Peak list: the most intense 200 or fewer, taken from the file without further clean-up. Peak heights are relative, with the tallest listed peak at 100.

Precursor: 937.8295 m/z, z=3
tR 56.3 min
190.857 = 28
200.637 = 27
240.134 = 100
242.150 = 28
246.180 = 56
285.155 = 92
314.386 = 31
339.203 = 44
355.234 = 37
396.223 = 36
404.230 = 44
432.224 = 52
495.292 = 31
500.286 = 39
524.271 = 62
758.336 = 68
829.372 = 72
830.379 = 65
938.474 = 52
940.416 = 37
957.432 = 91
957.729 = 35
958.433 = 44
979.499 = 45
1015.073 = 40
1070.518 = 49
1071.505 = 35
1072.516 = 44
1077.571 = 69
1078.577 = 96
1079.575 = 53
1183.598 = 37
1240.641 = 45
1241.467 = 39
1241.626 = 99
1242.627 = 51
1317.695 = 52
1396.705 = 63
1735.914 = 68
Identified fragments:
ion	m/z
y2	246.180
y4	524.271
y6	758.336
y7	829.372
y8	957.432
y9	1070.518
y10	1183.598
y13	1396.705
b3	285.155
b4	432.224
b10	1077.571
y8-NH3	940.416
a4	404.230
internal PAA	240.134
internal LQ	242.150
internal AAVP	339.203
internal LLQ	355.234
internal PAAVG	396.223
internal PAAVGV	495.292
y7 iso1	830.379
y8 iso1	958.433
Likeliest peptide: GLNFIYQAAVPAAVGVGLLQASM(ox)YDVK
Probability correct: 90%
Close rivals: none
Formula: C129H203N31O37S | Calculated monoisotopic mass: 2810.4677 Da | Backbone bonds with an ion: 11 of 26 | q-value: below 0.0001 | Precursor neutral mass: 2810.467 Da

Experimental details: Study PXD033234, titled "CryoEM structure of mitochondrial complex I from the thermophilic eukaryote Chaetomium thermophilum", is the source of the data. In terms of species, the sample is from Thermochaetoides thermophila. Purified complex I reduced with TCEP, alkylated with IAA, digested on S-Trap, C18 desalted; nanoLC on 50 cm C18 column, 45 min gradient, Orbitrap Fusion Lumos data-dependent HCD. Conditions of this sample: material: purified mitochondrial complex I. For digestion, trypsin was used. Spectra were recorded on Orbitrap Fusion Lumos using HCD fragmentation.